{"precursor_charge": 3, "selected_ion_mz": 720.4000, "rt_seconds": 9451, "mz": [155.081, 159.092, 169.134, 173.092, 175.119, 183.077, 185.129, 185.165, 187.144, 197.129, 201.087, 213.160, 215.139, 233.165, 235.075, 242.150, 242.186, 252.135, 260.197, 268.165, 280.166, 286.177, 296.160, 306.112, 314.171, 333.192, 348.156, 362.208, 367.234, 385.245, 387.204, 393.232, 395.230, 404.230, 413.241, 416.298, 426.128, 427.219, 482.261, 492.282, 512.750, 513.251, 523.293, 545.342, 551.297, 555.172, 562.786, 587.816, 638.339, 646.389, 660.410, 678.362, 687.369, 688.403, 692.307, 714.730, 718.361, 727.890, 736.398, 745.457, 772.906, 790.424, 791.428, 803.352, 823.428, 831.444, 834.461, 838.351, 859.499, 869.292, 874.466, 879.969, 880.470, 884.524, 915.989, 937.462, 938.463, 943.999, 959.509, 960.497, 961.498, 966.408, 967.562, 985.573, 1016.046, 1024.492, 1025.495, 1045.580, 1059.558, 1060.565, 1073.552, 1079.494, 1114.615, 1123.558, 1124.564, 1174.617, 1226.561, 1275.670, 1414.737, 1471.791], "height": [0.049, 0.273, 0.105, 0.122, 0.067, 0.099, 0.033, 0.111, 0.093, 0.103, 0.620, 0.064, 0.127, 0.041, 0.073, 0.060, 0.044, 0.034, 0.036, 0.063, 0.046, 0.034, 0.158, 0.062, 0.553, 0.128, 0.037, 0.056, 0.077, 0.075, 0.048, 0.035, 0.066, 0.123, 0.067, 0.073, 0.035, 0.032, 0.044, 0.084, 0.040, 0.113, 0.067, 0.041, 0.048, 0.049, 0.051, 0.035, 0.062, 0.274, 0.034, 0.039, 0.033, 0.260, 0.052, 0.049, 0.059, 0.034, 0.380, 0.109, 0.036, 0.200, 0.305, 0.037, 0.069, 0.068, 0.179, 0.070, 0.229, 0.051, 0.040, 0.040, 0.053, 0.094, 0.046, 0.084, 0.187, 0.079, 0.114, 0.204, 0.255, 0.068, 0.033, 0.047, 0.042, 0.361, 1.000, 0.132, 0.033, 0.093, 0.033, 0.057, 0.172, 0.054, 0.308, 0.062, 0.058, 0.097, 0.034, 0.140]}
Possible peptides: {"KLSYPVPVTEWNVTELRK": 0.99}
Modifications: none
Molecular formula: C100H159N25O28
Explained intensity: 30%
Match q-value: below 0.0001
Taxon: Drosophila melanogaster
Residues whose order the peaks leave open: P5-V6, L16-K18
Identified fragments: 416.298 y3, 545.342 y4, 646.389 y5, 745.457 y6, 859.499 y7, 1045.580 y8, 523.293 y8(2+), 1174.617 y9, 587.816 y9(2+), 1275.670 y10, 638.339 y10(2+), 1471.791 y12, 736.398 y12(2+), 834.461 y14(2+), 915.989 y15(2+), 959.509 y16(2+), 1016.046 y17(2+), 242.186 b2, 492.282 b4, 688.403 b6, 393.232 b7(2+), 884.524 b8, 985.573 b9, 1114.615 b10, 1414.737 b12, 727.890 y12-NH3(2+), 967.562 b9-H2O, 660.410 a6, 714.730 prec-NH3(3+), 348.156 internal SYP, 427.219 internal PVTE, 159.092 immonium W
Probably co-isolated: EALVSM[Oxidation]APAFAWK, 2+, precursor 718.87. Ions: 201.087 b2, 314.171 b3, 333.192 y2, 404.230 y3, 413.241 b4, 551.297 y4, 790.424 y7, 937.462 y8, 1024.492 y9, 1123.558 y10

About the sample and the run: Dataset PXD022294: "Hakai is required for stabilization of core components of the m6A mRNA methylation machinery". Sample origin: Drosophila melanogaster. Experimental condition: strain: S2R+; material: cells; genotype: control knockdown (lacZ dsRNA). Protein cleavage by trypsin. For these measurements the instrument was Q Exactive Plus and fragmentation was done by HCD.